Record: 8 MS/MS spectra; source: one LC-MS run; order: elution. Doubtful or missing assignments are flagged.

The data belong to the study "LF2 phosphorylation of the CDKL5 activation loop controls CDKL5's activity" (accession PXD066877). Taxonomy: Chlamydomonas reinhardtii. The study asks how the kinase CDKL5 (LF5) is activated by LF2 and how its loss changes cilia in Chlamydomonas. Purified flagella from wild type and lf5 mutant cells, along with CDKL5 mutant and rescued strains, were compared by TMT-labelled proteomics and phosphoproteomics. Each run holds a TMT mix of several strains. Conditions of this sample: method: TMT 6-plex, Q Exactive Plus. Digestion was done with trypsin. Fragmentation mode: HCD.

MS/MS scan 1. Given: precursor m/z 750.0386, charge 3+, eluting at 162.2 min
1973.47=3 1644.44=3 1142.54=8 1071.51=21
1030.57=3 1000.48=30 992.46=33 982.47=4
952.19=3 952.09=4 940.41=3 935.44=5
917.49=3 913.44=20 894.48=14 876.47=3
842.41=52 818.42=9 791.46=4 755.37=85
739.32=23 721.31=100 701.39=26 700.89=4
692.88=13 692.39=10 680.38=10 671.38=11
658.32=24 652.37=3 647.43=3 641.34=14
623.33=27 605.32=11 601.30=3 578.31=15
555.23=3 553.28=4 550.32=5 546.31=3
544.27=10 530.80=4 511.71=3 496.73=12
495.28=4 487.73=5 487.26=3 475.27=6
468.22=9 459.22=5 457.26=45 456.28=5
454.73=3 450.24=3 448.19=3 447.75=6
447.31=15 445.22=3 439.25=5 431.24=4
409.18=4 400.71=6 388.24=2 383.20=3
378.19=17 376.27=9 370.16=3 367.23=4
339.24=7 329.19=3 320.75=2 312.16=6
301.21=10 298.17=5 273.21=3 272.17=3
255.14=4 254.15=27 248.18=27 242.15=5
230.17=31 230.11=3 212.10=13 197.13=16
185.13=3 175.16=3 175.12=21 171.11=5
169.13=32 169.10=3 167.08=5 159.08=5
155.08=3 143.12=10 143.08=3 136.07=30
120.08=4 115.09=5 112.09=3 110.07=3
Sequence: (+229.16)-ASS(+79.97)PSPVGLAASASPGGGSAGPR via the M+1 peak (confidence 0.95)
Ion assignments:
y1	175.12
y2	272.17
y3	329.19
y5	487.26
y6	544.27
y7	601.30
y8	658.32
y9	755.37
y9²⁺	378.19
y10	842.41
y11	913.44
y12	1000.48
y13	1071.51
y14	1142.54
b1	301.21
b2	388.24
b3	555.23
b5	739.32
b7	935.44
b8	992.46
y2-NH3	255.14
y3-NH3	312.16
y4-NH3	383.20
y12-H2O	982.47
b3-H3PO4	457.26
b5-H3PO4	641.34
b5-H2O	721.31
b8-H3PO4	894.48
a1	273.21
int AA-CO	115.09
int AA	143.08
int GL-CO	143.12
int PG	155.08
int AS	159.08
int PV-CO	169.13
int GL	171.11
int LA	185.13
int PV	197.13
int PGG	212.10
int AAS	230.11
int GLA	242.15
int PVG	254.15
int PVGL	367.23
Imm-R-NH3	112.09
intact tag	230.17

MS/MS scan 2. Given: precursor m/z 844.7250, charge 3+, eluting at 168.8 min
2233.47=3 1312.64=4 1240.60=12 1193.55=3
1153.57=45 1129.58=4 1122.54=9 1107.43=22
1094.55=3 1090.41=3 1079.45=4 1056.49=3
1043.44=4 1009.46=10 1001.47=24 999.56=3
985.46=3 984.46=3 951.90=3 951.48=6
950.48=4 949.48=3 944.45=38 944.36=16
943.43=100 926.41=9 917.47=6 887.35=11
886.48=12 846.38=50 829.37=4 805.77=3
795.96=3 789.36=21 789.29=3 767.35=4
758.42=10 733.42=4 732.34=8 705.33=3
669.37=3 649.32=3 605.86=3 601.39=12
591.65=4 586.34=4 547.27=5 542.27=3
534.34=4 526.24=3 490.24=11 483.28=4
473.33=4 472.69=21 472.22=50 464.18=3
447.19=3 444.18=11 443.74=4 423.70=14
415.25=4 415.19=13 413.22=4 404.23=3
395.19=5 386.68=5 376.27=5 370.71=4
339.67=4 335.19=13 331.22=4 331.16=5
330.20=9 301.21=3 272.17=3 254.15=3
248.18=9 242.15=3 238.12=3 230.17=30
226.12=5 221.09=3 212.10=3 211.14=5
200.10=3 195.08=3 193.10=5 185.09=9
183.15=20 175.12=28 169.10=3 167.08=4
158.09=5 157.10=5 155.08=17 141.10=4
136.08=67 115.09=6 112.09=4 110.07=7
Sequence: (+229.16)-TM(+15.99)S(+79.97)NQGYLASPLPGGGGGAGGGGSR via the M+1 peak (confidence 0.98)
Ion assignments:
y1	175.12
y6	490.24
y10	732.34
y11	789.36
y12	846.38
y13	943.43
y13²⁺	472.22
y15	1153.57
y16	1240.60
b1	331.22
b5	887.35
b6	944.36
b7	1107.43
y1-NH3	158.09
y13-NH3	926.41
b3-H3PO4	547.27
b7-H3PO4	1009.46
b7-CH4SO	1043.44
b7-NH3	1090.41
b8-H3PO4	1122.54
a7	1079.45
int PG	155.08
int SP-CO	157.10
int SP-H2O	167.08
int PL-CO	183.15
int SP	185.09
int GY-CO	193.10
int PL	211.14
int PGG	212.10
int GY	221.09
Imm-R-NH3	112.09
Imm-Y	136.08
intact tag	230.17

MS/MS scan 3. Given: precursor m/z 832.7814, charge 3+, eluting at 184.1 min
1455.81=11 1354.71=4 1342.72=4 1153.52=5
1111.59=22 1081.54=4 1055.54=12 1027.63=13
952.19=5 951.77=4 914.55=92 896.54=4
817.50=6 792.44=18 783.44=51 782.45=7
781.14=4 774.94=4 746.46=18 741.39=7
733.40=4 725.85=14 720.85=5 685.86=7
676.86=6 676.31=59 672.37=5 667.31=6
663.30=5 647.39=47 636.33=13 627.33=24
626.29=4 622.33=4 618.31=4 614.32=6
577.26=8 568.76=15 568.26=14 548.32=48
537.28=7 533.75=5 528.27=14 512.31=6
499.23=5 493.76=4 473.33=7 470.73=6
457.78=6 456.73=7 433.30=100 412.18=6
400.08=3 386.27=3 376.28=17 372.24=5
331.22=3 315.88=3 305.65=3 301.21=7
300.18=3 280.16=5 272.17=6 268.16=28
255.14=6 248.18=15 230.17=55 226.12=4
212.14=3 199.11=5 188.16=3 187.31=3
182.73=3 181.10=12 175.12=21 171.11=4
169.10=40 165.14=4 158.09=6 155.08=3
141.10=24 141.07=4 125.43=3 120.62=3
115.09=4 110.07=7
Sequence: (+229.16)-RGS(+79.97)SSGVGSSPTVLPAVVDGK(+229.16) via the M+1 peak (confidence 0.70); or (+229.16)-RGSS(+79.97)SGVGSSPTVLPAVVDGK(+229.16) via the M+1 peak (confidence 0.25); or (+229.16)-RGSSS(+79.97)GVGSSPTVLPAVVDGK(+229.16) via the M+1 peak (confidence 0.05)
Ion assignments, assuming the first:
y1	376.28
y2	433.30
y3	548.32
y4	647.39
y5	746.46
y6	817.50
y7	914.55
y7²⁺	457.78
y8	1027.63
y20²⁺	1055.54
b1	386.27
b3²⁺	305.65
b7²⁺	470.73
b8²⁺	499.23
y7-H2O	896.54
b3-H3PO4	512.31
b4-H3PO4²⁺	300.18
b6-H2O²⁺	412.18
b9-H3PO4²⁺	493.76
b9-H2O²⁺	533.75
b10-H2O	1153.52
b10-H3PO4²⁺	537.28
b10-H2O²⁺	577.26
b12-H3PO4²⁺	636.33
b12-H2O²⁺	676.31
b13-H3PO4²⁺	685.86
b13-H2O²⁺	725.85
int PA-CO	141.10
int PA	169.10
int AV	171.11
int PT-H2O	181.10
int PT	199.11
int PAV	268.16
intact tag	230.17

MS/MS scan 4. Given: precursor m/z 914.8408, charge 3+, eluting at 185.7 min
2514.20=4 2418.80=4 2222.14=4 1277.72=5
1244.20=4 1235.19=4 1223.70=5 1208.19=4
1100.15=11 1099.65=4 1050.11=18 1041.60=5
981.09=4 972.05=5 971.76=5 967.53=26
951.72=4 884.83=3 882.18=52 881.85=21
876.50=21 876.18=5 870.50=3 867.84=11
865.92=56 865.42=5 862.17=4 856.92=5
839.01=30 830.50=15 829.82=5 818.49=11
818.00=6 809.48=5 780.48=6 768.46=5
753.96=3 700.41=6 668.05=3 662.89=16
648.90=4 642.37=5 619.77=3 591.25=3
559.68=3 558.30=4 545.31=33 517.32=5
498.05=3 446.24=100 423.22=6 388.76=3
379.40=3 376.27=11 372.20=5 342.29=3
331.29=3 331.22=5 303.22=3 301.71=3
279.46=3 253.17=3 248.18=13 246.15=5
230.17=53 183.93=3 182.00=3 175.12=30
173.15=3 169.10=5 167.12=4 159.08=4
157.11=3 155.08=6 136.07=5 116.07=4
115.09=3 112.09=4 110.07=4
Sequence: (+229.16)-TDVPPLDK(+229.16)PLQTAPALRGS(+79.97)AR via the M+1 peak (confidence 0.95)
Ion assignments:
y1	175.12
y2	246.15
b1	331.22
b2	446.24
b3	545.31
b4	642.37
b7	967.53
b8²⁺	662.89
y1-H2O	157.11
y4-H3PO4	372.20
y8-H3PO4	809.48
y14-H3PO4²⁺	839.01
y19-H3PO4²⁺	1099.65
b16-NH3²⁺	1050.11
a1	303.22
a3	517.32
prec-H3PO4³⁺	881.85
int PPLD	423.22
int PPLDK(+229.16)	780.48
Imm-R-NH3	112.09
intact tag	230.17
prec-H3PO4³⁺+i	882.18
y19-H3PO4²⁺+i	1100.15

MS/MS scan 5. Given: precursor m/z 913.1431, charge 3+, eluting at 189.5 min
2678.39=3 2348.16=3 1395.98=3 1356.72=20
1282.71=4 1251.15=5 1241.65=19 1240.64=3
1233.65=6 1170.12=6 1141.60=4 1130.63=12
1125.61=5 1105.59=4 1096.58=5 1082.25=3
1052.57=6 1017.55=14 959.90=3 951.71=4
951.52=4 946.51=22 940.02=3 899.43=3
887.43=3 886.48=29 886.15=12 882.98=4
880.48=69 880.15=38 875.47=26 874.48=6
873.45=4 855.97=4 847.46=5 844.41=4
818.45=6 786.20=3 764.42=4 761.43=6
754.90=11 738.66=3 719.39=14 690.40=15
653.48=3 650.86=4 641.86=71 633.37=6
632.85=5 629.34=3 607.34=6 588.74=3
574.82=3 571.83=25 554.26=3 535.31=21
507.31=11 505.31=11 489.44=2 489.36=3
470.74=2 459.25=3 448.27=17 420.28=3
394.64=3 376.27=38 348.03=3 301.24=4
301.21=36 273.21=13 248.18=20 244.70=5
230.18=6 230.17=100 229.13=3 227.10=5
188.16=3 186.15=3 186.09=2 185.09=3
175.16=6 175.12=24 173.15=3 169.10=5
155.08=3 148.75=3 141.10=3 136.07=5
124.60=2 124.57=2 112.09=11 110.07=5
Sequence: (+229.16)-AFSPSPLGRAS(+79.97)PELAAGGAGGAEK(+229.16) via the M+1 peak (confidence 0.99)
Ion assignments:
y1	376.27
y2	505.31
y4	633.37
y5	690.40
y6	761.43
y7	818.45
y8	875.47
y9	946.51
y10	1017.55
y11	1130.63
y13	1356.72
b1	301.21
b2	448.27
b3	535.31
b5	719.39
b9²⁺	571.83
b10²⁺	607.34
y12-H2O	1241.65
y21-H3PO4²⁺	1052.57
b9-NH3	1125.61
b11-H3PO4	1282.71
b11-H3PO4²⁺	641.86
b13-H3PO4²⁺	754.90
a1	273.21
a2	420.28
a3	507.31
prec-H3PO4³⁺	880.15
int SP	185.09
int AGG	186.09
int PE	227.10
Imm-R-NH3	112.09
intact tag	230.17
prec-H3PO4³⁺+i	880.48

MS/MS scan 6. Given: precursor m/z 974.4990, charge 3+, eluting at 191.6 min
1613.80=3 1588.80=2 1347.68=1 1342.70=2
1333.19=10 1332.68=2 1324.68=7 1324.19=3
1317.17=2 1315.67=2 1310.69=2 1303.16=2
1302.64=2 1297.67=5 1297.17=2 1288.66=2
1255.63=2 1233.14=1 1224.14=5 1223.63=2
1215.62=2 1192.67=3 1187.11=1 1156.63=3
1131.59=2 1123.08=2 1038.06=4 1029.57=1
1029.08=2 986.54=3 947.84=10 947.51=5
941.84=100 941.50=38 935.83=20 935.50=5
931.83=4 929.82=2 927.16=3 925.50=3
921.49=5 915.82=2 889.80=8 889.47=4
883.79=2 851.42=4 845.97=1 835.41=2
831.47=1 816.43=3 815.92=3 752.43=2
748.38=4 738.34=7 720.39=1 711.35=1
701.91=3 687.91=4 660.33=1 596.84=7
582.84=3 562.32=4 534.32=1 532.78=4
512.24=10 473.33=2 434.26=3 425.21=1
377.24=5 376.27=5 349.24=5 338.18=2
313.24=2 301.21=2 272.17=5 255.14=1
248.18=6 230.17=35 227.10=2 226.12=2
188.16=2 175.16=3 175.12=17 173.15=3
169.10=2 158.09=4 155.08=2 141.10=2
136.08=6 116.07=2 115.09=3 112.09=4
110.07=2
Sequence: (+229.16)-FGQGESK(+229.16)PITWS(+79.97)GRLPESSYR via the M+1 peak (confidence 0.98)
Ion assignments:
y1	175.12
y2	338.18
y3	425.21
y4	512.24
y6	738.34
y7	851.42
y9²⁺	532.78
b1	377.24
b2	434.26
b3	562.32
b5	748.38
b6	835.41
b7	1192.67
b7²⁺	596.84
b9²⁺	701.91
b10²⁺	752.43
y1-NH3	158.09
y11-H3PO4²⁺	660.33
y14-H3PO4²⁺	815.92
y16-H3PO4²⁺	1038.06
y20-H3PO4²⁺	1223.63
b14-H3PO4²⁺	986.54
b16-H2O²⁺	1131.59
a1	349.24
a3	534.32
a5	720.39
prec-H3PO4³⁺	941.50
Imm-R-NH3	112.09
Imm-Y	136.08
intact tag	230.17
y14-H3PO4²⁺+i	816.43
prec-H3PO4³⁺+i	941.84
y20-H3PO4²⁺+i	1224.14

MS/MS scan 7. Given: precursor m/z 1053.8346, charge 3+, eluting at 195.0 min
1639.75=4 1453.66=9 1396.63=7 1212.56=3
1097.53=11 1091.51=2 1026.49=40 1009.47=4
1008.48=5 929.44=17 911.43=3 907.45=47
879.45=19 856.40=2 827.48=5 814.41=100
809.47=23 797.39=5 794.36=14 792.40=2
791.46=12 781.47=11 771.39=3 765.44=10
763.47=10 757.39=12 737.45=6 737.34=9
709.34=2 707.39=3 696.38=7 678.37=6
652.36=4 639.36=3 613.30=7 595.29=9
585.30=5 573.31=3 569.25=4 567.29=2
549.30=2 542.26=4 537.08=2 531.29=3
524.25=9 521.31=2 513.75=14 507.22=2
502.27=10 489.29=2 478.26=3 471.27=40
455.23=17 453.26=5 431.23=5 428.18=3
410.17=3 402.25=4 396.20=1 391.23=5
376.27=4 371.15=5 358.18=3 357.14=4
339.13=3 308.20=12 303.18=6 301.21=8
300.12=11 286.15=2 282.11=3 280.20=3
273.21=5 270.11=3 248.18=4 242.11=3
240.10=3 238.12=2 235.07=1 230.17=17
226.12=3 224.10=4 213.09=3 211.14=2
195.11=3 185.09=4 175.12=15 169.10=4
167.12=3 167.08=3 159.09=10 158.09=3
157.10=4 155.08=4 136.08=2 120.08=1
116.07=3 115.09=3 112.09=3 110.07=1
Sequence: (+229.16)-ATS(+79.97)PAGLPPLM(+15.99)SAWGPSDAPN(+0.98)GPSAAQQR via the M+1 peak (confidence 0.90)
Ion assignments:
y1	175.12
y2	303.18
y3	431.23
y4	502.27
y5	573.31
y7	757.39
y8	814.41
y9	929.44
y10	1026.49
y10²⁺	513.75
y11	1097.53
y12	1212.56
y14	1396.63
y15	1453.66
y16	1639.75
b1	301.21
b2	402.25
b3	569.25
b5	737.34
b6	794.36
b7	907.45
y1-NH3	158.09
y2-NH3	286.15
y8-NH3	797.39
y9-H2O	911.43
y10-H2O	1008.48
y10-NH3	1009.47
b3-H3PO4	471.27
b5-H3PO4	639.36
b6-H3PO4	696.38
b7-H3PO4	809.47
a1	273.21
a5	709.34
a7	879.45
int GP	155.08
int PS-CO	157.10
int PS-H2O	167.08
int PP-CO	167.12
int PA	169.10
int PS	185.09
int PP	195.11
int LP	211.14
int PN(+0.98)	213.09
int GPS-H2O	224.10
int PAG	226.12
int M(+15.99)S	235.07
int GPS	242.11
int PN(+0.98)G	270.11
int PSD-H2O	282.11
int PSD	300.12
int LPP	308.20
int GPSD	357.14
int PLM(+15.99)	358.18
int PSDA	371.15
int PPLM(+15.99)	455.23
int PPLM(+15.99)S	542.26
int PPLM(+15.99)SA	613.30
Imm-R-NH3	112.09
Imm-W	159.09
intact tag	230.17

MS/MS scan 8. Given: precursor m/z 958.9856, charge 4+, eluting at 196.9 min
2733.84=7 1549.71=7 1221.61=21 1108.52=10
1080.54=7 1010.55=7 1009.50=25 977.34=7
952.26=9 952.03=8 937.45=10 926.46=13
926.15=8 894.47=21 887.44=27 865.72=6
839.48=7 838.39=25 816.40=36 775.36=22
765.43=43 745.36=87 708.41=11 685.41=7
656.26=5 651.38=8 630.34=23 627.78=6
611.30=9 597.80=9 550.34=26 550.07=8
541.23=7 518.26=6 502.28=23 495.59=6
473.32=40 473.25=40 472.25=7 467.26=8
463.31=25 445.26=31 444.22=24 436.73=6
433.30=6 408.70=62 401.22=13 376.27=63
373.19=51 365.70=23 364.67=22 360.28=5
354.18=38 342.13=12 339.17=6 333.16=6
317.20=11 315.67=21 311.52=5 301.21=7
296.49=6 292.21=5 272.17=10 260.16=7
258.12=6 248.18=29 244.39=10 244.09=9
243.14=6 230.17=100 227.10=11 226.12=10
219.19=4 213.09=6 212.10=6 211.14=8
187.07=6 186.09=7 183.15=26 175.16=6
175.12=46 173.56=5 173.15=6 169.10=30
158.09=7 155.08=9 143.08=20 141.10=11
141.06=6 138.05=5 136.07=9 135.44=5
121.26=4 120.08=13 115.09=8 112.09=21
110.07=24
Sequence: (+229.16)-SSS(+79.97)PGLVGNLPAGQLSGGLAPIPEDGAADEGGTSSK(+229.16) via the M+1 peak (confidence 0.75); or (+229.16)-SS(+79.97)SPGLVGNLPAGQLSGGLAPIPEDGAADEGGTSSK(+229.16) via the M+1 peak (confidence 0.15)
Ion assignments, assuming the first:
y1	376.27
y2	463.31
y3	550.34
y4	651.38
y5	708.41
y6	765.43
y7	894.47
y8	1009.50
y9	1080.54
y14	1549.71
y14²⁺	775.36
b1	317.20
b6	838.39
b7	937.45
b9	1108.52
b10	1221.61
b3-H3PO4	473.25
b7-H3PO4	839.48
b9-H3PO4	1010.55
int PAG	226.12
int DGA	244.09
int PED	342.13
int PAGQ	354.18
int PAGQL	467.26
int PEDGAA	541.23
intact tag	230.17